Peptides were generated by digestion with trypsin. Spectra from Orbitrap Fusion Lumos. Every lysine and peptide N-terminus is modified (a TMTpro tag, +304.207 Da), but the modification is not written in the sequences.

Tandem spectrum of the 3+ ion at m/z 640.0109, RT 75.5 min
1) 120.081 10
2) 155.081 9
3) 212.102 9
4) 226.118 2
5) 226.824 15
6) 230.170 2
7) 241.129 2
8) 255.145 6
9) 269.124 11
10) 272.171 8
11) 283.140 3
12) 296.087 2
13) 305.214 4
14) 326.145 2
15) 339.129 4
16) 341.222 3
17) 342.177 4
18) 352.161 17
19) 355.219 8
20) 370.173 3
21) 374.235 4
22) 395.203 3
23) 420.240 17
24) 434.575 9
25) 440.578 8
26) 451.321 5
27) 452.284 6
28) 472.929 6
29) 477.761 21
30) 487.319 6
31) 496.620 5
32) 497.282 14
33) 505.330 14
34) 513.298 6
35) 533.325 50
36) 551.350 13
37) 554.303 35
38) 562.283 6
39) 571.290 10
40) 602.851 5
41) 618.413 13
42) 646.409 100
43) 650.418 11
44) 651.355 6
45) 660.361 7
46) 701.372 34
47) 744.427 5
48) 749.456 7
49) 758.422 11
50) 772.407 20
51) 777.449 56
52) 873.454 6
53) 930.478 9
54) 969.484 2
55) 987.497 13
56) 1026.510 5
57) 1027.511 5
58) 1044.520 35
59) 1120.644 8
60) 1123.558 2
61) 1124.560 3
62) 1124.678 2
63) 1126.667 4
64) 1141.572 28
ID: S[Formyl]ILMPGGGTAFGPQPR
Reliability: 85%
Modifications: formylation on S1 | Calculated monoisotopic mass: 1917.0103 Da | Share of listed intensity explained: 72% | Bonds covered: 13 of 15 | Observed mass: 1917.011 Da
Peak identities:
m/z 646.409: b3
m/z 777.449: b4
m/z 533.325: b2
m/z 1044.520: y11
m/z 554.303: y5
m/z 701.372: y6
m/z 1141.572: y12
m/z 772.407: y7
m/z 420.240: b1
m/z 497.282: y4
m/z 505.330: a2
m/z 987.497: y10
m/z 618.413: a3
m/z 269.124: int(PGGG)
m/z 571.290: y12^2+
m/z 120.081: Imm-F
m/z 212.102: int(PGG)
m/z 155.081: int(PG)
m/z 930.478: y9
m/z 272.171: y2
m/z 749.456: a4
m/z 255.145: y2-17
m/z 873.454: y8
m/z 562.283: y12-18^2+
m/z 1027.511: y11-18 isotope
m/z 1026.510: y11-18
m/z 305.214: intact tag
m/z 1124.560: y12-18 isotope
m/z 370.173: int(PGGGT)
m/z 283.140: int(GPQ)
m/z 1123.558: y12-18
m/z 969.484: y10-18
m/z 226.118: int(PQ)